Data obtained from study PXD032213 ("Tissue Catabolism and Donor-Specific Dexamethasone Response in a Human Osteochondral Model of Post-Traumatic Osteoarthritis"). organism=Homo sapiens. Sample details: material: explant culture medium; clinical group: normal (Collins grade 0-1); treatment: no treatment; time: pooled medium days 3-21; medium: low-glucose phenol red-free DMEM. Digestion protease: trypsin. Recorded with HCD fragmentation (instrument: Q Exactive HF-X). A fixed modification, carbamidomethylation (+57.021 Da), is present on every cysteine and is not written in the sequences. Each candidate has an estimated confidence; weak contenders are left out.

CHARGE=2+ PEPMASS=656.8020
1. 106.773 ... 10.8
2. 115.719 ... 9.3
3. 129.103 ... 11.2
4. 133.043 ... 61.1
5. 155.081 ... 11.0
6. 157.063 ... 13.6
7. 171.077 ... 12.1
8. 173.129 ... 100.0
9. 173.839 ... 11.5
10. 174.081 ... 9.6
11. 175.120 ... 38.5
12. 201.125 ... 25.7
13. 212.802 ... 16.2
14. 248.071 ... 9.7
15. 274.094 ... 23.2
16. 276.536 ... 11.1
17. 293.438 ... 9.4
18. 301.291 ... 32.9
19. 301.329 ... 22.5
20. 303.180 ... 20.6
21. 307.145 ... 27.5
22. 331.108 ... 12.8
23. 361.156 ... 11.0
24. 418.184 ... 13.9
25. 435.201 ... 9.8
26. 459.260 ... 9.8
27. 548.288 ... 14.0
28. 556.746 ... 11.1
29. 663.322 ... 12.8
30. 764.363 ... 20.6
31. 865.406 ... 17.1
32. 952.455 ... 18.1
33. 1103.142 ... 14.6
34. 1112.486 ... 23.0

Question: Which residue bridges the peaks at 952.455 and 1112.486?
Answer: The interval measures 160.031 and matches cysteine (C) with carbamidomethylation, residue mass 160.031.

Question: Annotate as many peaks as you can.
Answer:
ion	m/z
y2	307.145
y3	435.201
y4	548.288
y5	663.322
y6	764.363
y7	865.406
y8	952.455
y9	1112.486
y9(2+)	556.746
b2	201.125
b3	361.156
y1-H2O	129.103
a2	173.129
internal CS	248.071
imm. C(cam)	133.043

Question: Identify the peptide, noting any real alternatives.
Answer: SICSTTN(+0.98)IQCK, probability 0.99

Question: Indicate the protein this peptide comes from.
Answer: Ribonuclease 4 (RNASE4, P34096), residues 83 to 93.

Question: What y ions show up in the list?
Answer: y2, y3, y4, y5, y6, y7, y8 and y9.

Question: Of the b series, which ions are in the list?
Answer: b2 and b3.